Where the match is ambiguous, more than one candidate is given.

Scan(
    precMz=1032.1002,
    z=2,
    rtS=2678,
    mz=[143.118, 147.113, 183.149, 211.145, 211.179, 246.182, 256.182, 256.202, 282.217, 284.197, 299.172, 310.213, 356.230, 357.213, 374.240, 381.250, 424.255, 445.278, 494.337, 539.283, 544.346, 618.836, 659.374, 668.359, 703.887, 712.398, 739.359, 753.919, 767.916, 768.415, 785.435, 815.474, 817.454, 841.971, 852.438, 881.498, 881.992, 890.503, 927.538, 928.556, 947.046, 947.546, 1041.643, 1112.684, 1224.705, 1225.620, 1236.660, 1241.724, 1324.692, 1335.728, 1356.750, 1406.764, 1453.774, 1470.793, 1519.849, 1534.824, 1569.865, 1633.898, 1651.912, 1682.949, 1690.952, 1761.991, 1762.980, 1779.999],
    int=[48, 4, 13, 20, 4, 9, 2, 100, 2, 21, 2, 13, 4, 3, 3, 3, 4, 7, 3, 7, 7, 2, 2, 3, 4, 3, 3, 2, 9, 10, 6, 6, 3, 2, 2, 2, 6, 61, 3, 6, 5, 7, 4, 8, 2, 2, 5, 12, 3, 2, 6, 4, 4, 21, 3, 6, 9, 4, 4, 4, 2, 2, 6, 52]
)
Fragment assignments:
| m/z | ion |
|---|---|
| 147.113 | y1+ +K |
| 246.182 | y2+ +V |
| 374.240 | y3+ +Q |
| 445.278 | y4+ +A |
| 544.346 | y5+ +V |
| 659.374 | y6+ +D |
| 815.474 | y7+ +R |
| 928.556 | y8+ +I |
| 1041.643 | y9+ +L |
| 1112.684 | y10+ +A |
| 1241.724 | y11+ +E |
| 1356.750 | y12+ +D |
| 1470.793 | y13+ +N |
| 1569.865 | y14+ +V |
| 785.435 | y14++ |
| 1682.949 | y15+ +L |
| 841.971 | y15++ |
| 1779.999 | y16+ +P |
| 890.503 | y16++ |
| 947.046 | y17++ +L |
| 284.197 | b2+ +[+57.0215]-LL |
| 381.250 | b3+ +P |
| 494.337 | b4+ +L |
| 1519.849 | b13+ |
| 356.230 | y3-H2O+ |
| 357.213 | y3-NH3+ |
| 1224.705 | y11-NH3+ |
| 1453.774 | y13-NH3+ |
| 1761.991 | y16-H2O+ |
| 1762.980 | y16-NH3+ |
| 881.498 | y16-H2O++ |
| 881.992 | y16-NH3++ |
| 143.118 | a1+ |
| 256.202 | a2+ |
| 183.149 | internal LP-CO |
| 211.145 | internal LP |
| 299.172 | internal VAQ |
| 310.213 | internal PLV |
| 424.255 | internal PLVN |
| 539.283 | internal PLVND |
| 947.546 | y17++ M+1 |
Plausible peptides:
- [+57.0215]-LLPLVNDEALIRDVAQVK - 0.85
Mods: carbamidomethylation on the N-terminus
Molecular formula: C92H159N25O28
Monoisotopic mass: 2062.1786 Da
Precursor error: +3.5 ppm
Matched intensity: 86%
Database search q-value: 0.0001
Neutral mass: 2062.186 Da

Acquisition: Sample source (organism): Sus scrofa domesticus. The sample was digested using trypsin. The mass spectrometer used was Q Exactive HF, with HCD as the fragmentation method.